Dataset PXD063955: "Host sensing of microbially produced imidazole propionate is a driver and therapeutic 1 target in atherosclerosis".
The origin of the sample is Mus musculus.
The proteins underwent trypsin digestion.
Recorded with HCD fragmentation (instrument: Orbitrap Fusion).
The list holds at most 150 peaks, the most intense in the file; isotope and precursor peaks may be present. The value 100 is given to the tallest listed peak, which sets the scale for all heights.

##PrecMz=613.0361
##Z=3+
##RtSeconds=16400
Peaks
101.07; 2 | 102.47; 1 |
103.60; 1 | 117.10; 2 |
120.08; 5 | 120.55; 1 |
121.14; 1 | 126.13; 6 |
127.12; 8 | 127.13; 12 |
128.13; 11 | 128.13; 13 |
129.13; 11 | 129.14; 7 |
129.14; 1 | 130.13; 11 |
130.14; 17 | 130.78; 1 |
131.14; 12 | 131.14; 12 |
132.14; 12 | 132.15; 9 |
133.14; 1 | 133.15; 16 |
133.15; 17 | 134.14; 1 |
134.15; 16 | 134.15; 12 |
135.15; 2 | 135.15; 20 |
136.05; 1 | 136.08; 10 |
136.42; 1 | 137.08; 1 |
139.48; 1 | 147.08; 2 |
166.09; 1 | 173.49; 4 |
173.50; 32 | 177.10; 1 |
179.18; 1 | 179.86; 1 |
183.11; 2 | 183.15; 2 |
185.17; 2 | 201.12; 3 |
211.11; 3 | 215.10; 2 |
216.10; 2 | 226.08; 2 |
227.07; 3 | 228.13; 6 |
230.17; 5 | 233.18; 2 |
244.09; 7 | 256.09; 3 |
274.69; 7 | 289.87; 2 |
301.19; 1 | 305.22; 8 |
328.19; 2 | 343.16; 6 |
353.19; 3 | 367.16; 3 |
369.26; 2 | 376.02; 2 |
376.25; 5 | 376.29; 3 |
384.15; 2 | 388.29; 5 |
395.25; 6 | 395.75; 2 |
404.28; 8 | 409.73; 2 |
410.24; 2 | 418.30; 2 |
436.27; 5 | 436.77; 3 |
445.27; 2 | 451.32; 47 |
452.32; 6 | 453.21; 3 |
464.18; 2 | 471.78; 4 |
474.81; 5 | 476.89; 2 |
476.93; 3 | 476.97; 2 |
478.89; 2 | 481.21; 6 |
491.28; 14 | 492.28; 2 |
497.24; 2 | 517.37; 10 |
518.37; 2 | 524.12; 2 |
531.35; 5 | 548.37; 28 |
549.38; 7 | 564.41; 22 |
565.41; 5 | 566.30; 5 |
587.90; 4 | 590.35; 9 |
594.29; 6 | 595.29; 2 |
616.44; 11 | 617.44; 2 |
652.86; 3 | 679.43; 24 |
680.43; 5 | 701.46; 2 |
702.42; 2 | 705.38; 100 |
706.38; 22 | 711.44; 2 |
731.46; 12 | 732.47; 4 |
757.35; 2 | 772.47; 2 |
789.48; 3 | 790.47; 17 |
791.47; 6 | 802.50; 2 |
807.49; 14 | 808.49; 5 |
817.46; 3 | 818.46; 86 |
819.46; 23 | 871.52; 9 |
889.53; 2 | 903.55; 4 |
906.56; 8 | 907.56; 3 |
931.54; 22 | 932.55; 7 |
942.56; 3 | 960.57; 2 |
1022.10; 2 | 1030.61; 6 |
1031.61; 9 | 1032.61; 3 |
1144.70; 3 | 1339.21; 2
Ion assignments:
- 451.32: y1
- 564.41: y2
- 679.43: y3
- 807.49: y4
- 906.56: y5
- 376.25: b1
- 491.28: b2
- 590.35: b3
- 705.38: b4
- 818.46: b5
- 931.54: b6
- 1030.61: b7
- 789.48: y4-H2O
- 790.47: y4-NH3
- 395.25: y4-H2O++
- 889.53: y5-NH3
- 445.27: y5-NH3++
- 903.55: a6
- 215.10: internal DV
- 216.10: internal QD-CO
- 228.13: internal VQ
- 244.09: internal QD
- 328.19: internal VDL
- 343.16: internal VQD
- 101.07: immonium Q
- 305.22: cleaved tag
- 126.13: tag reporter
- 127.12: tag reporter
- 127.13: tag reporter
- 128.13: tag reporter
- 128.13: tag reporter
- 129.13: tag reporter
- 129.14: tag reporter
- 129.14: tag reporter
- 130.13: tag reporter
- 130.14: tag reporter
- 131.14: tag reporter
- 131.14: tag reporter
- 132.14: tag reporter
- 132.15: tag reporter
- 133.14: tag reporter
- 133.15: tag reporter
- 133.15: tag reporter
- 134.14: tag reporter
- 134.15: tag reporter
- 134.15: tag reporter
- 135.15: tag reporter
- 135.15: tag reporter
- 395.75: y4-H2O++ isotope
- 452.32: y1 isotope
- 492.28: b2 isotope
- 565.41: y2 isotope
- 680.43: y3 isotope
- 706.38: b4 isotope
- 791.47: y4-NH3 isotope
- 808.49: y4 isotope
- 819.46: b5 isotope
- 907.56: y5 isotope
- 932.55: b6 isotope
Peptide matches:
1. (tmtpro)-ADVDLIVQDLK(tmtpro)	confident, 99%
Mods: a TMTpro tag on the N-terminus and a TMTpro tag on K11; Chemical formula: C70[13C]14H143N15[15N]4O25; Share of listed intensity explained: 69%; Cleavages seen: 10 of 10; Neutral mass: 1836.086 Da; Residues whose order the peaks leave open: none